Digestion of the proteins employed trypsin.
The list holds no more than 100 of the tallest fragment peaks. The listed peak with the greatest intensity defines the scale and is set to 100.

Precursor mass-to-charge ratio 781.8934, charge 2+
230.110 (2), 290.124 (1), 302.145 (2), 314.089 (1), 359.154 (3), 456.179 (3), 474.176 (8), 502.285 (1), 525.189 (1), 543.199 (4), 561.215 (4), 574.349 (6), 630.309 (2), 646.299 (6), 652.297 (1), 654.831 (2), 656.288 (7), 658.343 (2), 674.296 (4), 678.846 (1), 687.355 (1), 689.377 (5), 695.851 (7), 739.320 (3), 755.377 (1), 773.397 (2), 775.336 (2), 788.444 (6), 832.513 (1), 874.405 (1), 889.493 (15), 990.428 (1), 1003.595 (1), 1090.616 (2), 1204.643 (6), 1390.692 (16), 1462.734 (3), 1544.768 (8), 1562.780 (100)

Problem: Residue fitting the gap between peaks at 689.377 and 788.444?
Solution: The residue matching the gap of 99.067 is valine (V), residue mass 99.068.

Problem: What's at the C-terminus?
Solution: Lysine (K).

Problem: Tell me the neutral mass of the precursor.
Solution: The value is 1561.772 Da, the product of (m/z − 1.00728) and 2.

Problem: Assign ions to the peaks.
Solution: y5 = 574.349, y6 = 689.377, y7 = 788.444, y8 = 889.493, y11 = 1204.643, y13 = 1390.692, y13++ = 695.851, b3 = 230.110, b4 = 359.154, b5 = 474.176, b6 = 561.215, b7 = 674.296, b8 = 775.336, b9 = 874.405, b13++ = 652.297, y12-H2O++ = 658.343, b6-H2O = 543.199, b7-H2O = 656.288, a7 = 646.299, precursor = 1562.780

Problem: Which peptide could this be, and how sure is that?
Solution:
* TAGEDSITVDGKEIK (confident)